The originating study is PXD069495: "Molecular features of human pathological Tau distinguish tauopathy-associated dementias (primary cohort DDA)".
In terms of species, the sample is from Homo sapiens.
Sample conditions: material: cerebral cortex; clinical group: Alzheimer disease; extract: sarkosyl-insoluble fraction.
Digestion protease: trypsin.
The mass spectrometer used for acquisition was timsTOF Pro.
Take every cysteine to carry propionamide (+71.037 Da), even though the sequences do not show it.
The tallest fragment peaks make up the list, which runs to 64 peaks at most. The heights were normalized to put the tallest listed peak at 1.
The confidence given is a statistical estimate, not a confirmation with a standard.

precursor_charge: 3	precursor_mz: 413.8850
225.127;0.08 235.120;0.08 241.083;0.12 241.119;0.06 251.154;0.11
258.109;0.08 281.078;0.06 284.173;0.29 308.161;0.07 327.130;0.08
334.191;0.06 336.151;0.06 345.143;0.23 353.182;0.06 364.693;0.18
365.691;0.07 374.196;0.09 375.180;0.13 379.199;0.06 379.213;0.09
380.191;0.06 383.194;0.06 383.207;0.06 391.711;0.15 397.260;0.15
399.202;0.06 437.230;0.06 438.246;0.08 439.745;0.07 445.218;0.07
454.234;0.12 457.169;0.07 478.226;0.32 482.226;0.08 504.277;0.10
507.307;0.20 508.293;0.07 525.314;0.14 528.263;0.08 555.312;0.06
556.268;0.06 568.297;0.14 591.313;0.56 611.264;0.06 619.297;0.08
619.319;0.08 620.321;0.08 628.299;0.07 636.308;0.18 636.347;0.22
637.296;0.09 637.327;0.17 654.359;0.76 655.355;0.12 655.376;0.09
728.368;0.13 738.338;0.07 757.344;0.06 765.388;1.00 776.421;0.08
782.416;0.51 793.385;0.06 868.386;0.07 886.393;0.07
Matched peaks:
284.173 y2 +HK
397.260 y3 +L
525.314 y4 +Q
654.359 y5 +E
782.416 y6 +Q
391.711 y6++
345.143 b3 +SQE
507.307 y4-H2O
508.293 y4-NH3
636.347 y5-H2O
637.327 y5-NH3
765.388 y6-NH3
383.194 y6-NH3++
439.745 y7-NH3++
568.297 y9-NH3++
327.130 b3-H2O
620.321 parent++
258.109 internal-QE
379.213 internal-QLH
First choice: SQEIQEQLHK - confident, 99%
Modified residues: none
Mass error: +6.2 ppm
Backbone bonds with an ion: 6 of 9
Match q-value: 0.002
From protein: Cytoplasmic dynein 1 heavy chain 1 (DYNC1H1, Q14204)
Residues whose order the peaks leave open: S1-E3, H9-K10